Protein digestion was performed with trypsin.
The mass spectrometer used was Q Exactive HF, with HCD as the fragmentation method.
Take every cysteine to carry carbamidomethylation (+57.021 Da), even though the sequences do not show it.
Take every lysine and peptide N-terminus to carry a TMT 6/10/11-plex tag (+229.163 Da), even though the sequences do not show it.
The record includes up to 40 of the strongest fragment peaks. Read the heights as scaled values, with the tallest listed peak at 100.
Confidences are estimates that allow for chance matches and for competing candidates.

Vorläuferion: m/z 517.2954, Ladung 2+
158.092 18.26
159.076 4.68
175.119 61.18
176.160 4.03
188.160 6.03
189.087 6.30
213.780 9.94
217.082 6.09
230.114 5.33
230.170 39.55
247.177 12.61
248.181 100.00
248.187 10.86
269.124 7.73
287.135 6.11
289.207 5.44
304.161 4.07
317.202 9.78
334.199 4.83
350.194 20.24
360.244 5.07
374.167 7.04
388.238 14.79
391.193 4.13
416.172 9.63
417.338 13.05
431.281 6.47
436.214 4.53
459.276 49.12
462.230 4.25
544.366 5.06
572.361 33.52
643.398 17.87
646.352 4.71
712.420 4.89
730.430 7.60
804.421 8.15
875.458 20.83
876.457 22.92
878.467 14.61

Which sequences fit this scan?
#1 SAAIASER (very strong, 99%)

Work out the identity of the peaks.
y_1 (175.119), y_2 (304.161), y_3 (391.193), y_4 (462.230), y_6 (646.352), b_1 (317.202), b_2 (388.238), b_3 (459.276), b_4 (572.361), b_5 (643.398), b_6 (730.430), y_1-NH3 (158.092), y_2-NH3 (287.135), y_3-NH3 (374.167), y_7-H2O(2+) (350.194), b_6-H2O (712.420), a_1 (289.207), a_2 (360.244), a_3 (431.281), a_4 (544.366), internal AS (159.076), internal SE-CO (189.087), internal SE (217.082), whole tag (230.170)

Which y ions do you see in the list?
y1, y2, y3, y4 and y6.